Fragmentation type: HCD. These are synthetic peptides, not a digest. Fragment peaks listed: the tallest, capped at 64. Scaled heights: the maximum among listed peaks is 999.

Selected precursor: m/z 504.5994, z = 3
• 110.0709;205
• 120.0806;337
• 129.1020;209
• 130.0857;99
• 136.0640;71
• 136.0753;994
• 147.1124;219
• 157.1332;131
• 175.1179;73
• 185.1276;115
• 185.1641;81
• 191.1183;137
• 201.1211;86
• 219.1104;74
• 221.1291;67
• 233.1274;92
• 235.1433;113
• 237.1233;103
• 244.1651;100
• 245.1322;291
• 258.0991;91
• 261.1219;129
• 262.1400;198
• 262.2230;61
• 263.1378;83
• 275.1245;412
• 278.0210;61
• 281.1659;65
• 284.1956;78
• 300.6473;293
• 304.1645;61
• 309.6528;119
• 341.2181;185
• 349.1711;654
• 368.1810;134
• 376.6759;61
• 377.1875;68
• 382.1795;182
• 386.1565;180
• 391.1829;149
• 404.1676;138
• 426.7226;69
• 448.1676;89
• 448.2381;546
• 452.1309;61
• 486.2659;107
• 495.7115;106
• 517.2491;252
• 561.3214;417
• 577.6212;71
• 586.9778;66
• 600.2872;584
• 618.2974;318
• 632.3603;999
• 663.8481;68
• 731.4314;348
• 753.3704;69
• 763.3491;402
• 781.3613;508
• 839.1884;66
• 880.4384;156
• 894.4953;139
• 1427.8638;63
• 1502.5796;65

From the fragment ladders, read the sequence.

For the precursor at m/z 504.5994 in charge state 3+, the neutral mass is 1510.776 Da.

y ions in order from the C-terminus, measured from water plus a proton (19.018):
y1 147.1124: +128.0946 = K
y2 262.1400: +115.0276 = D
y3 349.1711: +87.0311 = S
y4 448.2381: +99.0670 = V
y5 561.3214: +113.0833 = L/I
y6 632.3603: +71.0389 = A
y7 731.4314: +99.0711 = V
y8 894.4953: +163.0639 = Y
Step from the final y ion to the whole peptide (MH+): 617.29 = residues not identified by this step

b series | from N-terminus | start H+ (1.007):
b2 275.1245: +274.1172 = possibly H + H
b3 404.1676: +129.0431 = E
b4 517.2491: +113.0815 = L/I
b5 618.2974: +101.0483 = T
b6 781.3613: +163.0639 = Y
b7 880.4384: +99.0771 = V

Putting the steps together: (274.1172 Da)ELTYVALVSDK. This is not a full sequence. Any L could be I.

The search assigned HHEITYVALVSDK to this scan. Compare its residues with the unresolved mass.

274.1172 = HH (calculated 274.118)
Its calculated mass is 1510.778 Da, and the precursor gives 1510.776.

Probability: 99%
Peak annotations:
y6	632.3603
immonium Y	136.0753
y3	349.1711
b5-H2O	600.2872
y4	448.2381
b6	781.3613
y5	561.3214
b2	275.1245
b6-H2O	763.3491
y7	731.4314
b5	618.2974
b5-H2O 2+	300.6473
b4	517.2491
y1	147.1124
y1-H2O	129.1020
immonium H	110.0709
y2	262.1400
b6-H2O 2+	382.1795
b3-H2O	386.1565
b7	880.4384
b6 2+	391.1829
y8	894.4953
b3	404.1676
AL-CO internal	157.1332
b5 2+	309.6528
AL internal	185.1276
YV-CO internal	235.1433
y1-NH3	130.0857
YV internal	263.1378
VAL internal	284.1956
a6	753.3704
y5 2+	281.1659